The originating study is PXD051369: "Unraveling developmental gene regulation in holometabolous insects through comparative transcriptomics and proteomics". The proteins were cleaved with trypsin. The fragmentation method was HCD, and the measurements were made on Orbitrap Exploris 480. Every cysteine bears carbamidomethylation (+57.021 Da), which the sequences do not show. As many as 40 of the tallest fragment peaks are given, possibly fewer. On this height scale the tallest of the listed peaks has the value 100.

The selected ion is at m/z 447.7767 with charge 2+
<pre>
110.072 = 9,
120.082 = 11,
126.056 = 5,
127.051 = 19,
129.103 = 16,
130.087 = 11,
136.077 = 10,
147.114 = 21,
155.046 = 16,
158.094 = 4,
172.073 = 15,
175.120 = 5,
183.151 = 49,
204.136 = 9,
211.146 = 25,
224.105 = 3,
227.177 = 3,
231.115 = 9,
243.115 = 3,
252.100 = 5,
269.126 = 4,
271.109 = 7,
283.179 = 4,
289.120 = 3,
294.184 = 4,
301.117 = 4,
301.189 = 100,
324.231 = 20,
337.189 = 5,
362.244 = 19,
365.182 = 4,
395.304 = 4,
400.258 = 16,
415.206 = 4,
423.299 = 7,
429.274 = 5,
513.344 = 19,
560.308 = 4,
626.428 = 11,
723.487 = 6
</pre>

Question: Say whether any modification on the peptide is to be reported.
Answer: None.

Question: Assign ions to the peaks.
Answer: 147.114 y1, 204.136 y2, 301.189 y3, 400.258 y4, 513.344 y5, 626.428 y6, 723.487 y7, 362.244 y7^2+, 172.073 b2, 269.126 b3, 129.103 y1-18, 130.087 y1-17, 283.179 y3-18, 155.046 b2-17, 252.100 b3-17, 365.182 b4-17, 183.151 internal-PI-28, 211.146 internal-PI, 227.177 internal-II, 324.231 internal-PII, 423.299 internal-PIIV

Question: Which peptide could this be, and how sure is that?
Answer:
* GNPIIVPGK (0.99)

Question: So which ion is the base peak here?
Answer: Identity of m/z 301.189: y3 - the last 3 residues (PGK), charge 1+.

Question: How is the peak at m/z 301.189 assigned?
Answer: m/z 301.189 represents y3, namely the last 3 residues (PGK), charge 1+.